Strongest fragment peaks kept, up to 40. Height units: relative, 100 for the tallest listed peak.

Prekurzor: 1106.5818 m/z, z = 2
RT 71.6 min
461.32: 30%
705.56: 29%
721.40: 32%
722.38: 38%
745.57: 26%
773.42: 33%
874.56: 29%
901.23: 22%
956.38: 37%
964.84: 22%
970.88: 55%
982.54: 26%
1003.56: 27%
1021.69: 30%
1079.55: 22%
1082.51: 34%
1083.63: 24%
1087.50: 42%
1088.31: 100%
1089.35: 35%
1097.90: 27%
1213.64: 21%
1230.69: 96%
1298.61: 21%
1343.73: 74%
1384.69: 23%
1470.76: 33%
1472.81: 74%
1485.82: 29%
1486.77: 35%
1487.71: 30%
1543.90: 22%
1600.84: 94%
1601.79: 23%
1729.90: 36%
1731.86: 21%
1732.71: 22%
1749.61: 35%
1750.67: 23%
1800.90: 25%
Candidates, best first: {"GILQAEGAEIINEENWGLKK": 0.99}
Elemental formula: C98H158N26O32 | Calculated mass: 2211.1535 Da | Mass error: -2.0 ppm | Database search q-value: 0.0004 | Protein's organism: Bacteroides thetaiotaomicron | Precursor neutral mass: 2211.149 Da | Stretches of unproven order: G1-I2, L3-Q4, I11-N12, N15-K20
Identified fragments:
461.32: 30% unknown
705.56: 29% unknown
721.40: 32% unknown
722.38: 38% b8-18
745.57: 26% y6
773.42: 33% unknown
874.56: 29% y7
901.23: 22% y16^2
956.38: 37% unknown
964.84: 22% unknown
970.88: 55% unknown
982.54: 26% b10
1003.56: 27% y8
1021.69: 30% y18^2
1079.55: 22% unknown
1082.51: 34% unknown
1083.63: 24% unknown
1087.50: 42% unknown
1088.31: 100% unknown
1089.35: 35% unknown
1097.90: 27% precursor-18^2
1213.64: 21% y10-17
1230.69: 96% y10
1298.61: 21% unknown
1343.73: 74% y11
1384.69: 23% unknown
1470.76: 33% unknown
1472.81: 74% y12
1485.82: 29% unknown
1486.77: 35% unknown
1487.71: 30% unknown
1543.90: 22% y13
1600.84: 94% y14
1601.79: 23% y14 iso1
1729.90: 36% y15
1731.86: 21% unknown
1732.71: 22% unknown
1749.61: 35% unknown
1750.67: 23% unknown
1800.90: 25% y16

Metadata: The origin of the sample is Bacteroides thetaiotaomicron. Recorded for this sample: strain: 3731. The enzyme used for digestion was trypsin. The spectra come from LTQ Orbitrap Classic, and fragmentation was by CID. Fragment tolerance: 0.5 m/z.